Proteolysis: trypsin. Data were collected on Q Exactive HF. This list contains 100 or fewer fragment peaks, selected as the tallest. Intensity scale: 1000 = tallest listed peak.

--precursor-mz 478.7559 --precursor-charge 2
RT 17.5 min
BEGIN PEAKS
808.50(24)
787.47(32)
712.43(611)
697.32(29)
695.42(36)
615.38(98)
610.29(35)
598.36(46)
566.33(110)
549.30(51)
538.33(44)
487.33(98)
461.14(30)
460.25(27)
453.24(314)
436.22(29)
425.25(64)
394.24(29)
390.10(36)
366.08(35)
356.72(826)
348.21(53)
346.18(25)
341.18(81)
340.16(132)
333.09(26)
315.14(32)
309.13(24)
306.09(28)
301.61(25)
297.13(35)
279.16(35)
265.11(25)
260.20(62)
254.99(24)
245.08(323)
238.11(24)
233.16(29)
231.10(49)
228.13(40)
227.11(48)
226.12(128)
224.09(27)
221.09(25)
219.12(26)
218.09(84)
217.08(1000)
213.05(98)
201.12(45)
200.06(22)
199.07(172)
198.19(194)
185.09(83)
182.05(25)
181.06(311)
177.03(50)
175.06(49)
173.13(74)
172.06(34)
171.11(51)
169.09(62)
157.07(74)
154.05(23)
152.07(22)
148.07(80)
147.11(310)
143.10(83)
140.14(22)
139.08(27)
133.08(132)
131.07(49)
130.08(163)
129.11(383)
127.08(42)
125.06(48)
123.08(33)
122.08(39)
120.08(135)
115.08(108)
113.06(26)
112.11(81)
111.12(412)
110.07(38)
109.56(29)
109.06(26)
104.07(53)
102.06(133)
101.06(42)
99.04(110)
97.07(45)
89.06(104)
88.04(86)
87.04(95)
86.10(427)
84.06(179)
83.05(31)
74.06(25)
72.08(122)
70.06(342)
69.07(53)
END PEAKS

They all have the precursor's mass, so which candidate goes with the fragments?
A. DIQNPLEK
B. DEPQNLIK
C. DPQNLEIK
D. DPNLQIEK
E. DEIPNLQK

The answer is B, DEPQNLIK.

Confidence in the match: 0.90
Labelled peaks:
ion	m/z
a2	217.08
y6++	356.72
y6	712.43
L/I immonium	86.10
P immonium	70.06
b2	245.08
internal PQNL	453.24
E immonium	102.06
internal PQN	340.16
internal PQNLI	566.33
y4	487.33
y5	615.38
a1	88.04
y2	260.20
y6-NH3++	348.21
y5-NH3	598.36
y6-NH3	695.42
b6	697.32